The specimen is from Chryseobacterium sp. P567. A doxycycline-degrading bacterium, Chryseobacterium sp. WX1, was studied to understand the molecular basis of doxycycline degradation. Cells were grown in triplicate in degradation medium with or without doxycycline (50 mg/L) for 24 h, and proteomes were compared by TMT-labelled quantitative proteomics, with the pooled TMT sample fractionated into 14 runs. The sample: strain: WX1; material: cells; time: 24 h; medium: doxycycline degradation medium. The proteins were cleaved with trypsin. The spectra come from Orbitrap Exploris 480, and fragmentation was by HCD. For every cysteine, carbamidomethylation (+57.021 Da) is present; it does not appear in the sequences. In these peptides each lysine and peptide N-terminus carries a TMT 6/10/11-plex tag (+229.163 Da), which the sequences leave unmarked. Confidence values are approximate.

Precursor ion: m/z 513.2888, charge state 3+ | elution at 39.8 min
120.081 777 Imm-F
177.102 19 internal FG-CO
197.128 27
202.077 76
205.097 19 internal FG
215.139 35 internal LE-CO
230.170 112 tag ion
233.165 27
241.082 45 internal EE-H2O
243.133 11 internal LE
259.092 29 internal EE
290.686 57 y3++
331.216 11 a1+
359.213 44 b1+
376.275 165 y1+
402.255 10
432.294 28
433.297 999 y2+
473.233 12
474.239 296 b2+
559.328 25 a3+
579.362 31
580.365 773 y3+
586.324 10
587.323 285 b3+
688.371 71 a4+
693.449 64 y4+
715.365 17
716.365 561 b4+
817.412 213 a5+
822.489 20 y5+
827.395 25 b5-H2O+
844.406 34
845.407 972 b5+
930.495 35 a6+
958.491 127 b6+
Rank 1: EDLEEIFGK (prob. 0.99)
Precursor error: +0.3 ppm
Bond coverage: 8 of 8
Precursor neutral mass: 1536.845 Da
Residues whose order the peaks leave open: none